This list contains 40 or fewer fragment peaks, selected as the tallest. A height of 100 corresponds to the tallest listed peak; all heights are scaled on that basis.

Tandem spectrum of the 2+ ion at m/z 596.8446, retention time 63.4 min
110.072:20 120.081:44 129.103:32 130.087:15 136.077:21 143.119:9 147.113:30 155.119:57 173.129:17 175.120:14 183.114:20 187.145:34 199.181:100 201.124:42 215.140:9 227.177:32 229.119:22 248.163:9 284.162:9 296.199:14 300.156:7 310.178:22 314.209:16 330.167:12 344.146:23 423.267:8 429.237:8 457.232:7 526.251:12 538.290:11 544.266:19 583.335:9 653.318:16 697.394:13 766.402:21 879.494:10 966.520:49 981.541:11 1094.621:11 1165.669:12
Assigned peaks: y1-H2O 129.10; y1-NH3 130.09; immonium Y 136.08; y1 147.11; int. LS-CO 173.13; int. LS-H2O 183.11; a2 199.18; int. LS 201.12; b2 227.18; int. ID 229.12; b3-H2O 296.20; y2 310.18; b3 314.21; int. IDD 344.15; y3 423.27; int. SLID 429.24; int. LIDD 457.23; y4 538.29; y5 653.32; y6 766.40; y7 879.49; y8 966.52
Plausible peptides:
- LLSLIDDIYK | confident, 99%
Formula: C56H93N11O17
Precursor mass error: -0.4 ppm
Explained intensity: 63%
Bonds covered: 8 of 9
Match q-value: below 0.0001
Order not shown by the fragments: none

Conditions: Digestion enzyme: trypsin. Fragment ions were generated by HCD.